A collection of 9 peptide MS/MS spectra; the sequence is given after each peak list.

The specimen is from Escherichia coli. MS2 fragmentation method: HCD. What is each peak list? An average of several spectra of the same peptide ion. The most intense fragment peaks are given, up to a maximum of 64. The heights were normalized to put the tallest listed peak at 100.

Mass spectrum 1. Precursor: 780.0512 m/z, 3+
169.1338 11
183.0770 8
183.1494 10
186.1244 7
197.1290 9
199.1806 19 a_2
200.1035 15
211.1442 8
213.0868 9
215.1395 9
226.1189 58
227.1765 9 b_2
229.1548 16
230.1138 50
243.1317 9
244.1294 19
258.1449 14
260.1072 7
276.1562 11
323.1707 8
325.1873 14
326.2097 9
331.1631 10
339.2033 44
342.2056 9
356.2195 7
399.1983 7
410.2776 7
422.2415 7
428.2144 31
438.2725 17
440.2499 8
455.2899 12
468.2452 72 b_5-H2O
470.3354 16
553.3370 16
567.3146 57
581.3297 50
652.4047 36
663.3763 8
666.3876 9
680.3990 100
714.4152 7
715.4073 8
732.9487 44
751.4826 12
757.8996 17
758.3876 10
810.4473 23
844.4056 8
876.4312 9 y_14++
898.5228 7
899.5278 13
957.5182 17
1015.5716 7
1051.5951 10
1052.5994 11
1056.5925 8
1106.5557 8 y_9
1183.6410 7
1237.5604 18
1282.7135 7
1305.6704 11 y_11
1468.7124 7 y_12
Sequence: IIGN(deam)STPWYAQGYFVYDSKK (90%)
Modified residues: deamidation on N4
Molecular formula: C111H156N24O32
Calculated mass: 2337.1317 Da
Backbone bonds with an ion: 5 of 19

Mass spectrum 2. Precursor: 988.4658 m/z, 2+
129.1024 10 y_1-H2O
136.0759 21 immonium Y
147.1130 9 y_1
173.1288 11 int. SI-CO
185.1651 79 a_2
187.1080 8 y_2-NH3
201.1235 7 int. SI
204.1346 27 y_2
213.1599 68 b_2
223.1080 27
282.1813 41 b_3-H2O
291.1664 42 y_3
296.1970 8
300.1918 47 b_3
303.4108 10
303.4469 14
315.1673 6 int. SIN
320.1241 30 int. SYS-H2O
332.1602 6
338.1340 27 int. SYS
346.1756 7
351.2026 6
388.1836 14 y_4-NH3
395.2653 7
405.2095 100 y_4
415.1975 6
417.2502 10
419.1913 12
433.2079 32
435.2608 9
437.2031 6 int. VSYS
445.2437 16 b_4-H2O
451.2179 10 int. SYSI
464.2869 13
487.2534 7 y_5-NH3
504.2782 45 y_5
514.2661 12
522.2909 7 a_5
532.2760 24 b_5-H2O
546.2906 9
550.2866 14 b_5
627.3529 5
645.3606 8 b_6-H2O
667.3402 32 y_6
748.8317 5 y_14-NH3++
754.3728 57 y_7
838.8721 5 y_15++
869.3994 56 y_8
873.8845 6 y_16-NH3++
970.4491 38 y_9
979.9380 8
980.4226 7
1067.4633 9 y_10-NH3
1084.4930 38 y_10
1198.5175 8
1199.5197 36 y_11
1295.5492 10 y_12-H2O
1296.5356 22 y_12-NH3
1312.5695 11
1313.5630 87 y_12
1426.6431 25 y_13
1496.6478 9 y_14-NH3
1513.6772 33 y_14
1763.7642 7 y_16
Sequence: IVSYSINDNTN(deam)SYVNSGK (99%)
Modified residues: deamidation on N11
Molecular formula: C84H130N22O33
Calculated mass: 1974.9171 Da
Backbone bonds with an ion: 16 of 17

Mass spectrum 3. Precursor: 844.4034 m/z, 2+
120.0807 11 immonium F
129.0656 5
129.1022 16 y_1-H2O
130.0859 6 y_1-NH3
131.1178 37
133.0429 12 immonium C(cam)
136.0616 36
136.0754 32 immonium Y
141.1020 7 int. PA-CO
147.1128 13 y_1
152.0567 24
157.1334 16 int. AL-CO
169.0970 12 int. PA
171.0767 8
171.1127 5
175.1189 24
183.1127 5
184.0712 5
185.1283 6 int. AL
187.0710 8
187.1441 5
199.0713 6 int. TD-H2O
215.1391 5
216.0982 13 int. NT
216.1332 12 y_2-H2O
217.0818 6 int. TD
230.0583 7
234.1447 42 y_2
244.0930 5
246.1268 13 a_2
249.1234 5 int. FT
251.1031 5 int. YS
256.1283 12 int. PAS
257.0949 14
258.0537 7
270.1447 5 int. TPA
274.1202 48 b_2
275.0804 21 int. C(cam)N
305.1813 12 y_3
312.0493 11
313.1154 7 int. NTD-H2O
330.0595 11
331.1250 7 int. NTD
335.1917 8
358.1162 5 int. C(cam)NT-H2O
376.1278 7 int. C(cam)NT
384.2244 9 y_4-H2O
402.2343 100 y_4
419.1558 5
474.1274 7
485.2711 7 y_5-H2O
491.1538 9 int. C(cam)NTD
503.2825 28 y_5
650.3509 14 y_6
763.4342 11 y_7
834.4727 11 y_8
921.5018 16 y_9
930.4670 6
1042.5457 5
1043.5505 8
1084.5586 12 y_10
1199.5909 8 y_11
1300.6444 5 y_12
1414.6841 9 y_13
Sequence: IC(cam)NTDYSALFTPASK (99%)
Modified residues: carbamidomethylation on C2
Molecular formula: C74H114N18O25S
Calculated mass: 1686.7923 Da
Backbone bonds with an ion: 13 of 14

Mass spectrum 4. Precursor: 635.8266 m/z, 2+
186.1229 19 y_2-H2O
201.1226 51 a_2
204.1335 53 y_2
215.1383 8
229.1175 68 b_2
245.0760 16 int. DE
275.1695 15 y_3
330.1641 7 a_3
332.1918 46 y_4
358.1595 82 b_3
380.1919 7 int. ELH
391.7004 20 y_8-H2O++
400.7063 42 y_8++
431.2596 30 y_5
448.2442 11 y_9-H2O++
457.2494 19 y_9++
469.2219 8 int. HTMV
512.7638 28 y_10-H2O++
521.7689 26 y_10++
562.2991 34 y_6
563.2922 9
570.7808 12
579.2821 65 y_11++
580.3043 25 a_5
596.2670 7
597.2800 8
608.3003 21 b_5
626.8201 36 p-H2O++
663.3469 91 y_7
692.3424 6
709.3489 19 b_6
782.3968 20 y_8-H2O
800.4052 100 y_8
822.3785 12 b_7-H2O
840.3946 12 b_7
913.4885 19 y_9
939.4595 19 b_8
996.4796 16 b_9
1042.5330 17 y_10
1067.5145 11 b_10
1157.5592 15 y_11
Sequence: IDELHTMVGAGK (99%)
Modified residues: none
Molecular formula: C54H91N15O18S
Calculated mass: 1269.6387 Da
Backbone bonds with an ion: 10 of 11

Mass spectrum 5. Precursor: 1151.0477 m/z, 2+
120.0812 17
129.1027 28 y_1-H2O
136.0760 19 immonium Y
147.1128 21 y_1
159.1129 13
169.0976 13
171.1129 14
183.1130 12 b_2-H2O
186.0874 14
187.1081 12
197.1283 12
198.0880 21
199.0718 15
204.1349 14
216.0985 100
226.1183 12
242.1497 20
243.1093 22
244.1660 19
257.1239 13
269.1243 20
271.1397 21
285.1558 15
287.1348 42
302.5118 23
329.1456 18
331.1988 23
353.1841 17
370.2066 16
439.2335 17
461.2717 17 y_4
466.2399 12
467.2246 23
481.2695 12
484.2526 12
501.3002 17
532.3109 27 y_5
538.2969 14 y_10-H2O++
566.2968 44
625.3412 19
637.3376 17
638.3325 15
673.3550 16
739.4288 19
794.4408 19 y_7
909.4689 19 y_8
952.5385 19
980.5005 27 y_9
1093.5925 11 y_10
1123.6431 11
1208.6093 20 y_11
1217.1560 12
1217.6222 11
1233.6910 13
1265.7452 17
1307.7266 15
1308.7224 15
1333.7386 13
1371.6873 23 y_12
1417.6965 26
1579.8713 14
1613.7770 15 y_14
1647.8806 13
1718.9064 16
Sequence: ISDN(deam)GSLNQYDIADYVASNIK (98%)
Modified residues: deamidation on N4
Molecular formula: C99H153N25O38
Calculated mass: 2300.0808 Da
Backbone bonds with an ion: 10 of 20

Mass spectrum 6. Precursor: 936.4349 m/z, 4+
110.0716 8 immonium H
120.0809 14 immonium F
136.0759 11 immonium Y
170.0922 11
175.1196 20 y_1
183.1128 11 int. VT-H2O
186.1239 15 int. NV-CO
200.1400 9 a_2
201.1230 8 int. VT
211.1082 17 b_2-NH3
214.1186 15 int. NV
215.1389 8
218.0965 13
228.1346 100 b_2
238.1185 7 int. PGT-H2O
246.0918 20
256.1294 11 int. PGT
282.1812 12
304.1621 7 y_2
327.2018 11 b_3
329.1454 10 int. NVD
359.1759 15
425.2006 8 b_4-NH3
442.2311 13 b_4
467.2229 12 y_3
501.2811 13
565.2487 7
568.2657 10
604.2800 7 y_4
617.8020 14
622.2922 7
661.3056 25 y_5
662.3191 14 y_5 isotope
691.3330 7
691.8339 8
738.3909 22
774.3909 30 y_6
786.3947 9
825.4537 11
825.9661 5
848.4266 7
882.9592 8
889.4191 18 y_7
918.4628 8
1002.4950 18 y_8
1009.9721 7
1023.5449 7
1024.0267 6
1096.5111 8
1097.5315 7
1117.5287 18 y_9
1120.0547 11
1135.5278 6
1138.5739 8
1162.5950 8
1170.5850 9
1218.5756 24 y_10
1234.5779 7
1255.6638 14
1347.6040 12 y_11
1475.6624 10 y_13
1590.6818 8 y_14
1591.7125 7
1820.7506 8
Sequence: INVDPGTMSPIQ(deam)HGEVFVTEDGAETDLDLGHYER (90%); IN(deam)VDPGTMSPIQHGEVFVTEDGAETDLDLGHYER (10%)
The doubt is over which residue is modified.
Modified residues: deamidation on Q12
Molecular formula: C161H244N42O59S
Calculated mass: 3741.7105 Da
Backbone bonds with an ion: 16 of 33

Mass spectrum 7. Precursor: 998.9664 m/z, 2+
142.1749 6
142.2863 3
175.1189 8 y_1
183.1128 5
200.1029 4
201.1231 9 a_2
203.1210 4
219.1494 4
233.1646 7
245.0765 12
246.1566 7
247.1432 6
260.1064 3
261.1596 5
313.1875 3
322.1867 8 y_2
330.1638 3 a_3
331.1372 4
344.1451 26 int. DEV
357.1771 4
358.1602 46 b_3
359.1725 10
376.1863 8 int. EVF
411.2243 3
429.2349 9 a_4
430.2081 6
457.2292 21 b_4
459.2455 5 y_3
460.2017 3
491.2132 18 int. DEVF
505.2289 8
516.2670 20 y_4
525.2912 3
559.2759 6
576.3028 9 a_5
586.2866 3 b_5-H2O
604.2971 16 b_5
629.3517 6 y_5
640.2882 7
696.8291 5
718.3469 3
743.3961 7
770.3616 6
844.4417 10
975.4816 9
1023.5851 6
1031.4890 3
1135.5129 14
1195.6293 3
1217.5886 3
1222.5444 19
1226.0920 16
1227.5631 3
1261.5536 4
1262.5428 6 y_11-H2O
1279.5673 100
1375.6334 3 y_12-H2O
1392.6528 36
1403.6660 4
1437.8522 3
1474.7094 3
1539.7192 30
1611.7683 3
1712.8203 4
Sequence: IDEVFIGSC(cam)MTN(deam)IGHFR (99%)
Modified residues: carbamidomethylation on C9 and deamidation on N12
Molecular formula: C87H133N23O27S2
Calculated mass: 1995.9183 Da
Backbone bonds with an ion: 8 of 16

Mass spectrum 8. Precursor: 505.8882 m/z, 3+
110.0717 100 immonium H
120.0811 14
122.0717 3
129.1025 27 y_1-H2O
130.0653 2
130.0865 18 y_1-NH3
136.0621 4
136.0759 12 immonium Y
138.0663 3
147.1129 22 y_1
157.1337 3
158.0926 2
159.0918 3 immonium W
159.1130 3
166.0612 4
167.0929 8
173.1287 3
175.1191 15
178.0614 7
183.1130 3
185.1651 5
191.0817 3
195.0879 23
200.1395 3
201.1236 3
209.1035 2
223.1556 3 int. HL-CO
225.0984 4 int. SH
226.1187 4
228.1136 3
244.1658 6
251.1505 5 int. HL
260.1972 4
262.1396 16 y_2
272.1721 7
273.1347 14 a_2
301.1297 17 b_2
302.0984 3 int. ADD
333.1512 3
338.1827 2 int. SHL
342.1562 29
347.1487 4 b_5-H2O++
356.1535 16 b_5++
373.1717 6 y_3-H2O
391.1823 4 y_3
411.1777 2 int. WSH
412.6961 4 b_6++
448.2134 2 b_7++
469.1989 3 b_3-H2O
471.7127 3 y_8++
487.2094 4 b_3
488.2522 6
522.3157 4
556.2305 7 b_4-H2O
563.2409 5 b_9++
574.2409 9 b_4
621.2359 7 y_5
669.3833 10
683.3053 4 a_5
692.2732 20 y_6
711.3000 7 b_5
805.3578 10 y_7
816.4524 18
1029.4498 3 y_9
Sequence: HYWSHLADDEDK (99%)
Modified residues: none
Molecular formula: C67H90N18O23
Calculated mass: 1514.6426 Da
Backbone bonds with an ion: 9 of 11

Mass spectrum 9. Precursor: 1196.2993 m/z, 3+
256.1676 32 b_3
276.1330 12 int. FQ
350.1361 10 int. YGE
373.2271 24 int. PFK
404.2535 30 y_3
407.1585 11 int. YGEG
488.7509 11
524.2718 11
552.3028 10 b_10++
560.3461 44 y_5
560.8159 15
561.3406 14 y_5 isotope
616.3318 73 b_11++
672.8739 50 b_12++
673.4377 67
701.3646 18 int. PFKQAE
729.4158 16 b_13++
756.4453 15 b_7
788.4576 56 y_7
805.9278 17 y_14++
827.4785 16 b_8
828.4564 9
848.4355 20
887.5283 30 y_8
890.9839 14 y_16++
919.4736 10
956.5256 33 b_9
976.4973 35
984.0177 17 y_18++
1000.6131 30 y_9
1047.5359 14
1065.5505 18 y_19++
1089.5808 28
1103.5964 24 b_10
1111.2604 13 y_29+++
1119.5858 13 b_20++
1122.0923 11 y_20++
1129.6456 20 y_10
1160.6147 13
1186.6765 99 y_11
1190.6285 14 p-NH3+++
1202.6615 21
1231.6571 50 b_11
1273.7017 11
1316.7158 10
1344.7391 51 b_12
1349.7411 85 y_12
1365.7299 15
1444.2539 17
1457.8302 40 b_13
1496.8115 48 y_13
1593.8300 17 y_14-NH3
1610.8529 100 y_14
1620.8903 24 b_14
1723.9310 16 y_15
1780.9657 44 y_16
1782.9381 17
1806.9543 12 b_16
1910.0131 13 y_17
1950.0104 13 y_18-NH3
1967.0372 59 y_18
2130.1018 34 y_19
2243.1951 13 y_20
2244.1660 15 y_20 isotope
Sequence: IAAPFKQAEFQILYGEGINFYGELVDLGVKEK (99%)
Modified residues: none
Molecular formula: C169H256N38O48
Calculated mass: 3585.8759 Da
Backbone bonds with an ion: 22 of 31